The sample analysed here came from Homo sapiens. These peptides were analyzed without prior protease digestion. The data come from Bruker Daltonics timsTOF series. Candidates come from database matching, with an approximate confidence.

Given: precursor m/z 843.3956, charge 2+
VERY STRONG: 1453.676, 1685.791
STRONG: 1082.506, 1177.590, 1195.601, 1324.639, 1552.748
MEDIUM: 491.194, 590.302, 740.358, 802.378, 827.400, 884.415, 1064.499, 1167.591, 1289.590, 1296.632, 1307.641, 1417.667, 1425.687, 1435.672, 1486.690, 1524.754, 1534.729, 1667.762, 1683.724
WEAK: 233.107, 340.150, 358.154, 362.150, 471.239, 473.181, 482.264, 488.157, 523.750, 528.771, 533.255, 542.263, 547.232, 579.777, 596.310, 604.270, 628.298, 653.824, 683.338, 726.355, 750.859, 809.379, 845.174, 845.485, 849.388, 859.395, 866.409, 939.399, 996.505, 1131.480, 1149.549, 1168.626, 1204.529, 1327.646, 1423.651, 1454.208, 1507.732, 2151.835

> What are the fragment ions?
y2 (233.107), y3 (362.150), y4 (491.194), y5 (604.270), y7 (802.378), y8 (859.395), y13 (1204.529), y16 (1486.690), b5 (482.264), b7 (596.310), b8 (683.338), b9 (740.358), b10 (827.400), b11 (884.415), b13 (1082.506), b14 (1195.601), b15 (1324.639), b16 (1453.676), b17 (1552.748), y4-18 (473.181), b10-18 (809.379), b11-18 (866.409), b13-18 (1064.499), b13-17(2+) (533.255), b14-18 (1177.590), b15-17 (1307.641), b15-18(2+) (653.824), b16-18 (1435.672), b17-18 (1534.729), a14 (1167.591), a15 (1296.632), a16 (1425.687), a17 (1524.754), p (1685.791), internal-EEV-18 (340.150), internal-EEV (358.154), internal-IEEV (471.239)

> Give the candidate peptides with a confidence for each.
AQGPKGGSGSGPTIEEVD
Probability: 99%
Competing matches: none in contention

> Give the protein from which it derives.
Heat shock 70 kDa protein 1A (HSPA1A, P0DMV8), residues 624 to 641.

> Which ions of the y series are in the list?
y2, y3, y4, y5, y7, y8, y13 and y16.

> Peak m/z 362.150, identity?
The ion y3 accounts for m/z 362.150: the last 3 residues (EVD), charge 1+.

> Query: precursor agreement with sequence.
Referenced to the computed m/z of 843.4025, the error is -8.2 ppm.